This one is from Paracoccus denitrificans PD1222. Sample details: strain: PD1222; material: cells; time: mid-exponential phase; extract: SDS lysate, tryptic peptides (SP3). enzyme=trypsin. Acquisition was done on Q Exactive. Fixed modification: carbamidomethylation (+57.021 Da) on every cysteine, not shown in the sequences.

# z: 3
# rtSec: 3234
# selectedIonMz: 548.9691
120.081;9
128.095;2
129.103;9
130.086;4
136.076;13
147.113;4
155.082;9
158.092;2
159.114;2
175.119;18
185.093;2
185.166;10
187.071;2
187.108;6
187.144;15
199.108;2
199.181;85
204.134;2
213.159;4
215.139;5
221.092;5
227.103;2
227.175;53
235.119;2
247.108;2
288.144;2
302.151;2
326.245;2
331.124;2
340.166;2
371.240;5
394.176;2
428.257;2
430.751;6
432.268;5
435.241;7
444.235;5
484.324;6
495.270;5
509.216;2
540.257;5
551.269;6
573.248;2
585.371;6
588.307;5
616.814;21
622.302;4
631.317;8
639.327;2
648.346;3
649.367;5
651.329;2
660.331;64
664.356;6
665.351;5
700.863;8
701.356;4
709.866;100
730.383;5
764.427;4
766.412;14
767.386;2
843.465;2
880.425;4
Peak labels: y1 +R (175.119); y3 +TR (432.268); y5 +SE (648.346); y7++ +LV (430.751); y8++ +E (495.270); y10++ +GE (588.307); y11++ +G (616.814); y12++ +S (660.331); y13++ +V (709.866); y14++ +L (766.412); b2 +LL (227.175); b3 +V (326.245); y1-NH3 (158.092); y5-NH3 (631.317); y6-NH3 (730.383); y7-NH3 (843.465); y12-H2O++ (651.329); y13-H2O++ (700.863); y13-NH3++ (701.356); b8-H2O (767.386); a2 (199.181); VS-CO internal (159.114); LV-CO internal (185.166); GE internal (187.071); VS internal (187.108); LV internal (213.159); SGGE internal (331.124)
Candidate: LLVSGGEELVSETRR
Est. probability: 0.99
Alternative assignments: n/a
Modified residues: none
Molecular formula: C69H121N21O25
Precursor error: +0.7 ppm
Bonds covered: 10 of 14
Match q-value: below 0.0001
Species: Paracoccus denitrificans
Measured neutral mass: 1643.885 Da
Residues whose order the peaks leave open: G6-E7, L9-V10, S11-E12, T13-R14